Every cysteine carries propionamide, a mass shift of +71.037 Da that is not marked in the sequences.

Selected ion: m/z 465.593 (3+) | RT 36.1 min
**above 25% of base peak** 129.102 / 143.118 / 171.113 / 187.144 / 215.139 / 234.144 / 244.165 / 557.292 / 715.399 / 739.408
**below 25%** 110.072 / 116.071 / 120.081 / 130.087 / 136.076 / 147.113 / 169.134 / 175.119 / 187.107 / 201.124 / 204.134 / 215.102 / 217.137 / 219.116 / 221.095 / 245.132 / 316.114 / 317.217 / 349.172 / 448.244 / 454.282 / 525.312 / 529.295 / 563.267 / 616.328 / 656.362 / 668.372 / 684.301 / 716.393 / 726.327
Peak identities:
110.072: Imm-H
129.102: y1-H2O
130.087: y1-NH3
147.113: y1
187.107: y2-NH3
204.134: y2
316.114: internal-DEA
317.217: y3
454.282: y4
525.312: y5
529.295: a5
557.292: b5
656.362: b6
668.372: y6
739.408: y7
Match: KLDEAVAE(+14.02)AHLGK, 90%
Modifications: methylation on E8
Monoisotopic mass: 1393.7565 Da
Matched intensity: 31%
From protein: Adenosylhomocysteinase (AHCY, Q3MHL4)
Protein positions: 389-401
Observed mass: 1393.757 Da

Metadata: The sample was obtained from Bos taurus. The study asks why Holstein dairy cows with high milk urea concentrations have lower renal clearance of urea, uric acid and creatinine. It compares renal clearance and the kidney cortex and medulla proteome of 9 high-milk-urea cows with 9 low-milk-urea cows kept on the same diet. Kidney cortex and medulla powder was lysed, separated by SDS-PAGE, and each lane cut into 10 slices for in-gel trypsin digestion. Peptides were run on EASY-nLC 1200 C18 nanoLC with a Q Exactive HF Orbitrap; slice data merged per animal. Recorded for this sample: strain: German Holstein; material: kidney cortex and medulla; medium: total mixed ration, 15% crude protein. Protease: trypsin. Tandem mass spectra were obtained on Q Exactive HF.